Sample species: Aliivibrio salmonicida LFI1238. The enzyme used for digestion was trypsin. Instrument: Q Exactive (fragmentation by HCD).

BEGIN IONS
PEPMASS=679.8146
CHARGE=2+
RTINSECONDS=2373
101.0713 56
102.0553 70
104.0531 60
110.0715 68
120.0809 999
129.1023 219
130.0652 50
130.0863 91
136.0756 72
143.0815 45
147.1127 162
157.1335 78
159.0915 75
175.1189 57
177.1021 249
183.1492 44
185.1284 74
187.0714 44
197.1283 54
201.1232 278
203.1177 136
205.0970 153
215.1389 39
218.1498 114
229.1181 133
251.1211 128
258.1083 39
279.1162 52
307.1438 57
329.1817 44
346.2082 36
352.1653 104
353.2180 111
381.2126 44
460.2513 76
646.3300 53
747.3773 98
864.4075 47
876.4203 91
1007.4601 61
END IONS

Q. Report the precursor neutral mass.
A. 1357.615 Da, the result of (m/z minus 1.00728) times 2.

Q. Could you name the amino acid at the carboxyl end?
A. Residue: lysine (K).

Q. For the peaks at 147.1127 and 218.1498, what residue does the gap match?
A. The residue matching the gap of 71.0371 is alanine (A), residue mass 71.0371.

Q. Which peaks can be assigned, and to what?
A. 147.1127 = y1 +K; 218.1498 = y2 +A; 346.2082 = y3 +Q; 460.2513 = y4 +N; 646.3300 = y5 +W; 747.3773 = y6 +T; 876.4203 = y7 +E; 1007.4601 = y8 +M; 205.0970 = b2 +GF; 352.1653 = b3 +F; 129.1023 = y1-H2O; 130.0863 = y1-NH3; 201.1232 = y2-NH3; 329.1817 = y3-NH3; 177.1021 = a2; 251.1211 = internal-FM-CO; 279.1162 = internal-FM; 101.0713 = imm Q; 102.0553 = imm E; 104.0531 = imm M; 120.0809 = imm F; 159.0915 = imm W

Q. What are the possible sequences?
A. GFFMETWNQAK
P(correct): 0.99

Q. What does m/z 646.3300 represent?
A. The identity of the m/z 646.3300 peak is y5: the last 5 residues (WNQAK), charge 1+.